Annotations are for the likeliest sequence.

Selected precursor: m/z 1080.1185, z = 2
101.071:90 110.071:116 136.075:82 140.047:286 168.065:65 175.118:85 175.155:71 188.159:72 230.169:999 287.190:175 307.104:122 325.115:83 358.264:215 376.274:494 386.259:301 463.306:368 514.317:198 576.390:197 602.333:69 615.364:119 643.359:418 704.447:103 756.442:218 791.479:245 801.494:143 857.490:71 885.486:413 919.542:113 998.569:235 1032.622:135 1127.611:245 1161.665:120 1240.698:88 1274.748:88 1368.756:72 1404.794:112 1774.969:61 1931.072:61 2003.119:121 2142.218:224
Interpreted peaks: 101.071 [imm. Q], 230.169 [cleaved tag], 287.190 [b1], 358.264 [a2], 376.274 [y1], 386.259 [b2], 463.306 [y2], 514.317 [b3], 576.390 [y3], 615.364 [a4], 643.359 [b4], 704.447 [y4], 756.442 [b5], 791.479 [y5], 857.490 [a6], 885.486 [b6], 919.542 [y6], 998.569 [b7], 1032.622 [y7], 1127.611 [b8], 1161.665 [y8], 1240.698 [b9], 1274.748 [y9], 1368.756 [b10]
What it could be:
1. (+229.16)-GVQELEIELQSQLSK(+229.16) (0.99)
Modified residues: a TMT 6/10/11-plex tag on the N-terminus and a TMT 6/10/11-plex tag on K15; Precursor error: -1.2 ppm; Bond coverage: 14 of 14; Protein: Keratin, type I cytoskeletal 9 (KRT9, P35527); Position in protein: 376-390; Protein's organism: Homo sapiens; Measured neutral mass: 2158.222 Da

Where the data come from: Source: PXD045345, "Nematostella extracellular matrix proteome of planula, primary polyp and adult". The sample originates from Nematostella vectensis. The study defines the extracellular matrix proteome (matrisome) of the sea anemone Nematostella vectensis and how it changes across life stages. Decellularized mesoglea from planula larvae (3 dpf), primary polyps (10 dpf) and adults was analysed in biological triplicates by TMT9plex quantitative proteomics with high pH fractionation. Recorded for this sample: material: decellularized mesoglea (extracellular matrix). The enzyme used for digestion was trypsin. Acquired on Q Exactive.